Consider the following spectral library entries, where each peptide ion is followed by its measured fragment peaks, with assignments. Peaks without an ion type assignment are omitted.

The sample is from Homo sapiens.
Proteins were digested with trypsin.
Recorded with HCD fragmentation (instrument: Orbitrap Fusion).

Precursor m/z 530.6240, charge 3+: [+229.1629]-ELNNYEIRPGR
112.087 103 imm(R-NH3)
136.076 546 imm(Y)
175.119 335 y1
230.170 565 whole tag
299.693 999 y5++
312.167 139 y3-NH3
329.193 551 y3
331.218 84 a1
359.213 281 b1
468.266 180 y4-NH3
472.297 279 b2
524.618 88 precursor-H2O+++
524.950 375 precursor-NH3+++
559.788 103 y9++
581.352 469 y5-NH3
586.340 423 b3
598.378 83 y5
616.330 312 y10++
631.341 145 b8++
683.359 80 b4-NH3
700.383 839 b4
708.373 188 b10++
710.396 370 y6-NH3
835.449 81 a5
863.445 233 b5
873.459 141 y7-NH3
964.494 67 a6
975.467 132 b6-NH3
992.489 472 b6
Match probability: 0.99